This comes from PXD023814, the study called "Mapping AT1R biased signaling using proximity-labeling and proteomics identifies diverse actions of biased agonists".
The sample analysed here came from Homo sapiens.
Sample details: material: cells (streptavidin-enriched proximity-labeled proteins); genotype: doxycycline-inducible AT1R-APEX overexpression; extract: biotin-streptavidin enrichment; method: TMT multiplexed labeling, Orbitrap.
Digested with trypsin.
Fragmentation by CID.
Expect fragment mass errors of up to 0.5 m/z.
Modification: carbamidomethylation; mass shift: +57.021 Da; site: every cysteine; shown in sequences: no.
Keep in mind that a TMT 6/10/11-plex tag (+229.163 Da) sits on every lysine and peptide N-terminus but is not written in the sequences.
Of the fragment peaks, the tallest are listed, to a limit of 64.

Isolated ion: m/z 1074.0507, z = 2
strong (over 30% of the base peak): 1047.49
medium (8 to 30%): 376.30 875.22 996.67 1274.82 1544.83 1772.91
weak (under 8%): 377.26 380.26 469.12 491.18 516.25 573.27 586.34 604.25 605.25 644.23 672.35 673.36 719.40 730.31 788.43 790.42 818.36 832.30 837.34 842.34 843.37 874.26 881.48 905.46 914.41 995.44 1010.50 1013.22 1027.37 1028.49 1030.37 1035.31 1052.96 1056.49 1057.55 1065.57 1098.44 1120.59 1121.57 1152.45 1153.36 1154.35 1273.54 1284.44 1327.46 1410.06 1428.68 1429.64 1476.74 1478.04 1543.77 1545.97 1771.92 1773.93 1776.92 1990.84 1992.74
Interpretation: AAGSGVSDYDYLDLDK (confidence 99%)
Mods: only the fixed ones; Chemical formula: C89[13C]8H149N19[15N]2O33; Calculated mass: 2146.0836 Da; Precursor mass error: +1.5 ppm; Intensity explained: 18%; Bonds covered: 7 of 15; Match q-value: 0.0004; Source protein: E3 ubiquitin-protein ligase TRIM9 (TRIM9, Q9C026); Position in protein: 52-67; Protein's organism: Homo sapiens; Measured neutral mass: 2146.087 Da; Order not shown by the fragments: A1-V6, S7-D8, Y9-D10, Y11-L12
Fragment ions: y1 at 376.30, y1 iso1 at 377.26, y2 at 491.18, y3-H2O at 586.34, y3 at 604.25, y3 iso1 at 605.25, b6 at 672.35, y4 at 719.40, b8 at 874.26, y6 at 995.44, b10 at 1152.45, y8 at 1273.54, b13 at 1543.77